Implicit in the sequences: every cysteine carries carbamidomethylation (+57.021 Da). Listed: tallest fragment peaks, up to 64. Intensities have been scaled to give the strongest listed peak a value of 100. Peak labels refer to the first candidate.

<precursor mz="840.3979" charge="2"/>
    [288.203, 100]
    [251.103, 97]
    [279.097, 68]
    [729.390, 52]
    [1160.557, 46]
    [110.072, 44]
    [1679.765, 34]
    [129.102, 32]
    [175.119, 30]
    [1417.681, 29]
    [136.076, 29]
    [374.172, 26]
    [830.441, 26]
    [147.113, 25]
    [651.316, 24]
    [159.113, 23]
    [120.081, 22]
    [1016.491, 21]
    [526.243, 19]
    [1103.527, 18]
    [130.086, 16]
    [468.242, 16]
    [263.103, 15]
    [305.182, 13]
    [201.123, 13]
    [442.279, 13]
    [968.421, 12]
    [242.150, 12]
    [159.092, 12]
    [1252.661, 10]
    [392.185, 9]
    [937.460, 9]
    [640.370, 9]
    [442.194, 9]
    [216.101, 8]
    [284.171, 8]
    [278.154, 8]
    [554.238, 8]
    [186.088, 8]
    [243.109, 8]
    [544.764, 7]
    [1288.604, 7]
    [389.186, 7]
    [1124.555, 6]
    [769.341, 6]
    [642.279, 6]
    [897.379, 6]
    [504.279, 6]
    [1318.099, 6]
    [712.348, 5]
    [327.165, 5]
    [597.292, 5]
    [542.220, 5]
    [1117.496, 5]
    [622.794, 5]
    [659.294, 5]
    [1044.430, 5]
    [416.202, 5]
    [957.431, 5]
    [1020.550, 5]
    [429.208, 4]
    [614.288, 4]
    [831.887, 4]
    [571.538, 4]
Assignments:
- 175.119: y1+
- 288.203: y2+
- 504.279: y4+
- 729.390: y6+
- 830.441: y7+
- 1016.491: y9+
- 1103.527: y10+
- 1160.557: y11+
- 1288.604: y12+
- 279.097: b2+
- 392.185: b3+
- 374.172: b3-H2O+
- 251.103: a2+
- 831.887: prec-NH3++
- 186.088: internal QG
- 242.150: internal LQ
- 327.165: internal TPQ
- 442.194: internal PQTD
- 136.076: imm(Y)
Proposed peptide: DYLQGSGETPQTDIR (99%)
Modifications: none
Formula: C70H110N20O28
Precursor mass error: +0.8 ppm
Share of listed intensity explained: 52%
Bonds covered: 10 of 14
Taxon: Mus musculus
Neutral mass: 1678.781 Da
Termini: one end was not made by the enzyme
Stretches of unproven order: D1-Y2, G7-E8, P10-Q11, T12-D13

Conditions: The sample under study is from Mus musculus. The proteins underwent trypsin digestion. The peptides were measured on Q Exactive HF.